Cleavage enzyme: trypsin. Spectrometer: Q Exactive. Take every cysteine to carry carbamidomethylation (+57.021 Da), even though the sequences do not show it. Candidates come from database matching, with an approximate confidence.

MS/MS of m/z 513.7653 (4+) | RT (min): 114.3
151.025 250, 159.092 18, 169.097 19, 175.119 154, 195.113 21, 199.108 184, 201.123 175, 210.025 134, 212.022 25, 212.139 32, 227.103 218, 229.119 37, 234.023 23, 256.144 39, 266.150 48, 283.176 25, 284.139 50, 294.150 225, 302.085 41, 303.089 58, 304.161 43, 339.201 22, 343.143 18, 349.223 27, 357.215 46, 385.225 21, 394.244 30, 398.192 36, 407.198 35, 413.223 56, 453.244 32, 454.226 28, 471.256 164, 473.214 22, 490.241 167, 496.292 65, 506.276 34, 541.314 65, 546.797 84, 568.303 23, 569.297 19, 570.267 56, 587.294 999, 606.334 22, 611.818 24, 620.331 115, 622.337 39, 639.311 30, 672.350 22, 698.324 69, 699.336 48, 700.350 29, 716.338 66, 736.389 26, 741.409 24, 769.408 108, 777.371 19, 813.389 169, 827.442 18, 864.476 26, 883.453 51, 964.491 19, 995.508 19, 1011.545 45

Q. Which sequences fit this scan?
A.
* DLKNPMKPPAFPEPWER, confident, 99%

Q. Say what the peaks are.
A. 159.092 immonium W, 169.097 int(PA), 175.119 y1, 195.113 int(PP), 199.108 int(PE-CO), 201.123 a2, 227.103 int(PE), 229.119 b2, 256.144 int(PW-CO), 266.150 int(PPA), 284.139 int(PW), 294.150 y4(2+), 304.161 y2, 339.201 b3-H2O, 343.143 int(NPM), 357.215 b3, 394.244 int(KPPA), 398.192 y6-H2O(2+), 407.198 y6(2+), 453.244 b4-H2O, 454.226 b4-NH3, 471.256 b4, 473.214 y3-NH3, 490.241 y3, 546.797 b10(2+), 568.303 b5, 570.267 y4-NH3, 587.294 y4, 611.818 b11-NH3(2+), 620.331 b11(2+), 622.337 int(PMKPPA), 639.311 int(PPAFPE), 698.324 y5-H2O, 716.338 y5, 813.389 y6, 827.442 b7

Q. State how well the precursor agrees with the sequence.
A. The theoretical value, m/z 513.7647, yields a relative error of +1.1 ppm.